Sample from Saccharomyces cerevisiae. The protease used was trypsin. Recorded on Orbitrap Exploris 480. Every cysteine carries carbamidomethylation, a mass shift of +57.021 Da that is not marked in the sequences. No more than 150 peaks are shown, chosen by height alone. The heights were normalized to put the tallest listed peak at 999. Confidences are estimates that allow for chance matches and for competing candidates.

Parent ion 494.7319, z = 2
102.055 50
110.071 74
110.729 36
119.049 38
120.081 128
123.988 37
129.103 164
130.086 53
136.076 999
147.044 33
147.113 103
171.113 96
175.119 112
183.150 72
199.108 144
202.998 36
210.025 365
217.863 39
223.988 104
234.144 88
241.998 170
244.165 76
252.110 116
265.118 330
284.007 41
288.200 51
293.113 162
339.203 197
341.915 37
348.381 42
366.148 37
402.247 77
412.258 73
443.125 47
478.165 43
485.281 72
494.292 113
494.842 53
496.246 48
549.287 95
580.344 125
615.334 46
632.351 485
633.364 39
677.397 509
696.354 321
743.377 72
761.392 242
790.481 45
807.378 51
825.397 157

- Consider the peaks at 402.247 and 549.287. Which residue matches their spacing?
  The gap amounts to 147.040; the matching residue is methionine (M) with oxidation at residue mass 147.035.

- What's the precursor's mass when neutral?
  987.449 Da = 2 × (m/z − 1.00728).

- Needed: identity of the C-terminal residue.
  The residue is arginine (R).

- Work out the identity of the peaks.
  102.055 is imm. E; 120.081 is imm. F; 136.076 is imm. Y; 175.119 is y1; 265.118 is a2; 288.200 is y2; 293.113 is b2; 402.247 is y3; 485.281 is y4-CH4SO; 549.287 is y4; 632.351 is y5-CH4SO; 696.354 is y5; 761.392 is y6-CH4SO; 807.378 is y6-H2O; 825.397 is y6

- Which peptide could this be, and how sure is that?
  * YEFM[+15.9949]NIR (99%)